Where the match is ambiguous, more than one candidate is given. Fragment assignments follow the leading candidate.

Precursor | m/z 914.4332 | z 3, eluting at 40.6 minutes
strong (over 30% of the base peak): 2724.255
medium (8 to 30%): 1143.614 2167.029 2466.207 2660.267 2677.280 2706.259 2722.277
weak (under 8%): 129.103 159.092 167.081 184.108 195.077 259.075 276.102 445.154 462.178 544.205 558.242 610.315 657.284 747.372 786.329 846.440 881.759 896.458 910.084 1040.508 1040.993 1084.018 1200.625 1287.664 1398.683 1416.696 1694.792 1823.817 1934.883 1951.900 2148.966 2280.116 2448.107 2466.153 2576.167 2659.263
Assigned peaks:
2167.029  y18
2466.207  y20
1143.614  y9
2280.116  y19
747.372  y5
1287.664  y11
846.440  y6
1200.625  y10
1416.696  y12
1694.792  y14
159.092  immonium W
445.154  b3-NH3
1951.900  y16
2576.167  b21
1934.883  y16-NH3
276.102  b2
610.315  y4
1823.817  y15
1398.683  y12-H2O
1084.018  y18++
259.075  b2-NH3
558.242  b4-NH3
1040.508  y17++
462.178  b3
Candidate sequences:
1. QM[Oxidation]WISKQEYDESGPSIVHRKC[Carbamidomethyl]F (0.99)
Modifications: oxidation on M2 and carbamidomethylation on C21
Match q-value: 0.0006
Stretches of unproven order: Q1-M2, Y9-D10, P14-I16, R19-C21

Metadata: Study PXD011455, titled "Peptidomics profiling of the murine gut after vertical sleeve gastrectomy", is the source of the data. The sample was prepared from Mus musculus. Conditions of this sample: extract: 80% acetonitrile supernatant, HLB solid phase extraction, reduced and alkylated peptides. Protease treatment was omitted before the peptides were measured. Measured on Q Exactive.